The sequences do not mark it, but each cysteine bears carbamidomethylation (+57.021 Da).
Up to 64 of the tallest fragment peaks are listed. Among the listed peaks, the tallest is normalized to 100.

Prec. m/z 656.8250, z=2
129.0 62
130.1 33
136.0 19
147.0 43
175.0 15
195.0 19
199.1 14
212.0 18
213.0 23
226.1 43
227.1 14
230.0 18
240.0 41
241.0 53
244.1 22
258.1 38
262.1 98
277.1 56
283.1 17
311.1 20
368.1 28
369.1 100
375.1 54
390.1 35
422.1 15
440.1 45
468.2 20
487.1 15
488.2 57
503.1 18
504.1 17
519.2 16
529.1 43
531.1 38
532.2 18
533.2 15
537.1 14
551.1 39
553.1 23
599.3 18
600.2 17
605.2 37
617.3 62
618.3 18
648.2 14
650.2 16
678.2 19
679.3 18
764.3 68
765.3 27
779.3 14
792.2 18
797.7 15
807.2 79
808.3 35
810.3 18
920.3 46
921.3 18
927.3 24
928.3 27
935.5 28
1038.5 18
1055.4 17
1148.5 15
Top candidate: QEQYFELIDK - 99%
Molecular formula: C60H89N13O20
Calculated mass: 1311.6347 Da
Bond coverage: 8 of 9
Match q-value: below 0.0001
Protein match: Uncharacterized protein (Tery_3366, Q10Z56)
Location: 6-15
Organism: Trichodesmium erythraeum
Precursor neutral mass: 1311.635 Da
Stretches of unproven order: Q1-E2
Labelled peaks: 147.0 = y1, 262.1 = y2, 375.1 = y3, 488.2 = y4, 617.3 = y5, 764.3 = y6, 927.3 = y7, 1055.4 = y8, 258.1 = b2, 129.0 = y1-H2O, 244.1 = y2-H2O, 599.3 = y5-H2O, 240.0 = b2-H2O, 241.0 = b2-NH3, 368.1 = b3-H2O, 369.1 = b3-NH3, 531.1 = b4-H2O, 678.2 = b5-H2O, 920.3 = b7-H2O, 1148.5 = b9-H2O, 230.0 = a2, 136.0 = Y immonium, 618.3 = y5 isotope, 765.3 = y6 isotope

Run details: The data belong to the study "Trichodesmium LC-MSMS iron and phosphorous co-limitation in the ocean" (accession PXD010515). Sample source (organism): Trichodesmium erythraeum IMS101. Digestion enzyme: trypsin. The data come from Orbitrap Fusion. Fragments were measured at unit resolution, so match them within 0.5 m/z.